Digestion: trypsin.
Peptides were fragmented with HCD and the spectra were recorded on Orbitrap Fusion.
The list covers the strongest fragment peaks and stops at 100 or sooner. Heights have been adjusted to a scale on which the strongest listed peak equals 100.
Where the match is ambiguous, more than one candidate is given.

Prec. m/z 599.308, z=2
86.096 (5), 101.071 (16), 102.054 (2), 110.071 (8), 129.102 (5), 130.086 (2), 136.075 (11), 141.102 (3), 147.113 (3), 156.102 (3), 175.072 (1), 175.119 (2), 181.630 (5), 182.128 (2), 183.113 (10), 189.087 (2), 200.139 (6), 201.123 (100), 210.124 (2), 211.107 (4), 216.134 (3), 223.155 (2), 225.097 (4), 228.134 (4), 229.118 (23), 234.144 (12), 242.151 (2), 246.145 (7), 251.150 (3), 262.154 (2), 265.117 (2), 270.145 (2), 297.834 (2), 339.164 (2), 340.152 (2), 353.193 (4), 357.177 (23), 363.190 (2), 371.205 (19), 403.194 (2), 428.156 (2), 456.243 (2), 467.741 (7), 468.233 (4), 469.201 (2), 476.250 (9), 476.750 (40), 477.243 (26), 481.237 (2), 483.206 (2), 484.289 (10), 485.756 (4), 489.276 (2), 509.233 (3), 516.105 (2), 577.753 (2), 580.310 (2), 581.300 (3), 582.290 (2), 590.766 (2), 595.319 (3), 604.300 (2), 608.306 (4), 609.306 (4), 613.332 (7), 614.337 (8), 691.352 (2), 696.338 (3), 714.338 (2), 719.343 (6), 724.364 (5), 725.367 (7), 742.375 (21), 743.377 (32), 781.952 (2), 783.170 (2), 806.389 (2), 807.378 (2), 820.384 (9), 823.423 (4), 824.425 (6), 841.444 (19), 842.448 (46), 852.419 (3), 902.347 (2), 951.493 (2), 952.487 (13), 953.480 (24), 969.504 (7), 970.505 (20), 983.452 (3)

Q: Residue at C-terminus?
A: It is lysine (K).

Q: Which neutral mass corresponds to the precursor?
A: Evaluating 2 × (m/z − 1.00728) gives 1196.601 Da.

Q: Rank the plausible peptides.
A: DIQVEELHSK [confident]

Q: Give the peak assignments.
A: imm(L/I) = 86.096, imm(Q) = 101.071, imm(E) = 102.054, imm(H) = 110.071, y1-H2O = 129.102, y1-NH3 = 130.086, y1 = 147.113, int QV-CO = 200.139, a2 = 201.123, b2-H2O = 211.107, y2-H2O = 216.134, int LH-CO = 223.155, int HS = 225.097, int QV = 228.134, b2 = 229.118, y2 = 234.144, int IQ = 242.151, int LH = 251.150, b3-H2O = 339.164, b3-NH3 = 340.152, y3-H2O = 353.193, b3 = 357.177, y3 = 371.205, b4 = 456.243, y8-H2O^2+ = 476.250, y4 = 484.289, int EELH = 509.233, y5-H2O = 595.319, y5 = 613.332, b6 = 714.338, y6-H2O = 724.364, y6 = 742.375, y7 = 841.444, y8-H2O = 951.493, y8 = 969.504